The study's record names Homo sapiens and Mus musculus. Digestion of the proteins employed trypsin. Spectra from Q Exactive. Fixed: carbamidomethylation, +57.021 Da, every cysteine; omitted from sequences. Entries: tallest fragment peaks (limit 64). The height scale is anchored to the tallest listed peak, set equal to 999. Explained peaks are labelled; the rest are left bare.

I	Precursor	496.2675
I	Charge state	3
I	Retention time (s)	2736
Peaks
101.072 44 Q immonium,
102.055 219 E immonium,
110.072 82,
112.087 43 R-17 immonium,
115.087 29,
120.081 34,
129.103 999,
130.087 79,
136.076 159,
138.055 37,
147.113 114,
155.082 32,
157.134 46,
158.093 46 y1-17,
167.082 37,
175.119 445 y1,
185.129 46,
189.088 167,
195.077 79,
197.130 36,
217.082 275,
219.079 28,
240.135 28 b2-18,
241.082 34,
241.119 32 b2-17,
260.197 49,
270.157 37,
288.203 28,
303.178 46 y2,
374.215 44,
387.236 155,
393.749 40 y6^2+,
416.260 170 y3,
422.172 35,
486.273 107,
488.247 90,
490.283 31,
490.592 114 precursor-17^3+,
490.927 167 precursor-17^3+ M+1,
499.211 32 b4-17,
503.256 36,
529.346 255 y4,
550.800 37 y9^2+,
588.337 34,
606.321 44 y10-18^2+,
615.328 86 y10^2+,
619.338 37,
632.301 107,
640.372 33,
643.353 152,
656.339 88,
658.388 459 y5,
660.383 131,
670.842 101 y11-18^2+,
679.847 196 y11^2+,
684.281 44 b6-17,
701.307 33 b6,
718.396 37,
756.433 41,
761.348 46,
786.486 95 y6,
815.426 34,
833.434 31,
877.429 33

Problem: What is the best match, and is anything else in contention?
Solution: KEEENAKQ(+0.98)ILQR, 99%

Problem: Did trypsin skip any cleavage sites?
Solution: 2, on the C-terminal side of K1 and K7.

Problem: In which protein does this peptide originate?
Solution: Solute carrier family 2, facilitated glucose transporter member 3 (SLC2A3, P11169, Homo sapiens), residues 217 to 228.

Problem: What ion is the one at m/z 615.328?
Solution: Ion: y10^2+. m/z: 615.328. Corresponds to the last 10 residues (EENAKQILQR), charge 2+.